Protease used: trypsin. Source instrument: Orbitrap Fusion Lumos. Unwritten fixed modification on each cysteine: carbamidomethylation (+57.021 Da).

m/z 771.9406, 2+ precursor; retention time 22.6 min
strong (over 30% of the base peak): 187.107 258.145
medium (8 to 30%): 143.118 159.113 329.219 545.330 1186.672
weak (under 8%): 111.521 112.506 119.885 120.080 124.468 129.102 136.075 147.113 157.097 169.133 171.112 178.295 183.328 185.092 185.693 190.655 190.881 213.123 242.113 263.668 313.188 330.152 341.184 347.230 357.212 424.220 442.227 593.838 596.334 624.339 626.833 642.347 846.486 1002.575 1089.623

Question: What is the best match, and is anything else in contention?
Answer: SVAVPSGVTSLPTTVK [99%]

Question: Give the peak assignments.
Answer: 129.102 = y1-H2O+; 143.118 = internal VA-CO; 147.113 = y1+; 157.097 = internal GV; 159.113 = a2+; 171.112 = internal VA; 185.092 = internal PS; 187.107 = b2+; 242.113 = internal PSG; 258.145 = b3+; 329.219 = y3-H2O+; 341.184 = internal VPSG; 347.230 = y3+; 357.212 = b4+; 442.227 = internal PSGVT; 545.330 = y5+; 593.838 = y12++; 846.486 = y8+; 1002.575 = y10+; 1089.623 = y11+; 1186.672 = y12+

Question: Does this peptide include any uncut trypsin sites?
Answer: No, none.

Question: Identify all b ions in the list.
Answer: b2, b3 and b4.

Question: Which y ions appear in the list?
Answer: y1, y3, y5, y8, y10, y11 and y12.